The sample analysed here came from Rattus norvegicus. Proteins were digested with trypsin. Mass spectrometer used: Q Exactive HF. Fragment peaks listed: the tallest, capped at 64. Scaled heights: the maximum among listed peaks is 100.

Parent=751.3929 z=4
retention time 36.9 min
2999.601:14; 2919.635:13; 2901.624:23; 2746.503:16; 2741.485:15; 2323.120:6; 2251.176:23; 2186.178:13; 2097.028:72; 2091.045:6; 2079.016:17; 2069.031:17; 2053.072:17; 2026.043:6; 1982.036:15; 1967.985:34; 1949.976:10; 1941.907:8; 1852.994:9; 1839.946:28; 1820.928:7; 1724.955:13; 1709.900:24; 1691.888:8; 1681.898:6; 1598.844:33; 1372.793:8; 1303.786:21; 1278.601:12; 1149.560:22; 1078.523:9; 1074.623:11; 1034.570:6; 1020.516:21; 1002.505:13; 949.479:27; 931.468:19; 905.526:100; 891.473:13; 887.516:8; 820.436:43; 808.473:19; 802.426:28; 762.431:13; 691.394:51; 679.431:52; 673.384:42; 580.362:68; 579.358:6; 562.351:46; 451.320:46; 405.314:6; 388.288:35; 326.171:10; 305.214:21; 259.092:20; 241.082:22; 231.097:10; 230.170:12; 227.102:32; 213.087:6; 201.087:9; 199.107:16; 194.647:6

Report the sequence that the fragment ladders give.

Precursor: m/z 751.3929; charge: 4+; neutral mass: 3001.542 Da.

y ions read from the C-terminal end; the starting point is water plus a proton (19.018):
y1 451.320: +432.302 = K(+304.21)
y2 580.362: +129.042 = E
y3 679.431: +99.069 = V
y4 808.473: +129.042 = E
y5 905.526: +97.053 = P
y6 1034.570: +129.044 = E
y ion 1724.955: +690.385 = an unassigned stretch
Subtract the last y ion from the whole peptide (MH+): 1277.59 = an unassigned stretch

The b series goes from the N-terminus, and its starting value is a proton (1.007):
b2 259.092: +258.085 = a gap consistent with E + E
b3 691.394: +432.302 = K(+304.21)
b4 820.436: +129.042 = E
b5 949.479: +129.043 = E
b6 1020.516: +71.037 = A
b7 1149.560: +129.044 = E
b8 1278.601: +129.041 = E
b10 1839.946: +561.345 = a gap that may be E + K(+304.21) (this step gives no order)

Joining the ladders at b 1839.946 and y 1034.570: 129.04 = E

Partial sequence: <258.085>K(tmtpro)EEAEE<561.345>EEPEVEK(tmtpro).

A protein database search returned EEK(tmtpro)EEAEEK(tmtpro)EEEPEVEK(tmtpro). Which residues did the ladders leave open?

The gap of 258.085 is EE, calculated 258.085.
The gap of 561.345 is K(tmtpro)E, calculated 561.345.
The peptide's calculated mass is 3001.544 Da.

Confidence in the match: secure
What each peak is: {"199.107": "int. EP-CO", "201.087": "int. EA", "227.102": "int. EP", "231.097": "a2", "241.082": "b2-H2O", "259.092": "b2", "305.214": "tag ion", "326.171": "int. PEV", "451.320": "y1", "562.351": "y2-H2O", "580.362": "y2", "673.384": "b3-H2O", "679.431": "y3", "691.394": "b3", "762.431": "int. K(tmtpro)EEA", "802.426": "b4-H2O", "808.473": "y4", "820.436": "b4", "887.516": "y5-H2O", "905.526": "y5", "931.468": "b5-H2O", "949.479": "b5", "1002.505": "b6-H2O", "1020.516": "b6", "1034.570": "y6", "1149.560": "b7", "1278.601": "b8", "1724.955": "y9", "1839.946": "b10"}